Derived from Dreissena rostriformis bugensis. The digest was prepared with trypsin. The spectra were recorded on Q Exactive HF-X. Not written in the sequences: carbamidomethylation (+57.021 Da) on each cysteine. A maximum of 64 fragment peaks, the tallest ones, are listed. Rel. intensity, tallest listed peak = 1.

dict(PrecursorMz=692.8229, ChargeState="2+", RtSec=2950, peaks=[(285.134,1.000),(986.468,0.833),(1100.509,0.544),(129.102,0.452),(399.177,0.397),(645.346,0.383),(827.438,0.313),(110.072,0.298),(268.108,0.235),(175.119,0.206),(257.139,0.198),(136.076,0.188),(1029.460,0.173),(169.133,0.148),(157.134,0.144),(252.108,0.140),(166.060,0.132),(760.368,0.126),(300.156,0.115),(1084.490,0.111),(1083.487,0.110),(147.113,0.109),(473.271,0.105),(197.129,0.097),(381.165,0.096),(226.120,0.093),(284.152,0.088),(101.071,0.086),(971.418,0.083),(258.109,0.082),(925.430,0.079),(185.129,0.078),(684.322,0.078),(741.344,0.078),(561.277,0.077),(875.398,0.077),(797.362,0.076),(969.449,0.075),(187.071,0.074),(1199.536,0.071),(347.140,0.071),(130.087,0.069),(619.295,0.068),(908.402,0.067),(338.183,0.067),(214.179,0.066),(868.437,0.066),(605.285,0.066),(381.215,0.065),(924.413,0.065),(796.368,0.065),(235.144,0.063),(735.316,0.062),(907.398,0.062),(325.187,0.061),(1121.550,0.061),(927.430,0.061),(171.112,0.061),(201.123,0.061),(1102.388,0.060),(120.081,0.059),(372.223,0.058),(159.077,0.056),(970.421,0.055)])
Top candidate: FHNPEDYGHLR
Probability correct: 99%
Modified residues: none | Calculated monoisotopic mass: 1383.6320 Da | Mass error: -0.5 ppm | Explained intensity: 52% | Bonds covered: 6 of 10 | Protein match: Uncharacterized protein (DPMN_009236, A0A9D4MWM7) | Order not fixed by the main ion series: P4-E5, Y7-L10
Fragment matches:
110.07: immonium H
120.08: immonium F
136.08: immonium Y
175.12: y1+
252.11: internal-HN
257.14: a2+
285.13: b2+
381.17: b3-H2O+
399.18: b3+
619.30: y10++
645.35: y5+
760.37: y6+
969.45: y8-NH3+
986.47: y8+
1083.49: y9-NH3+
1084.49: y9-NH3+ M+1
1100.51: y9+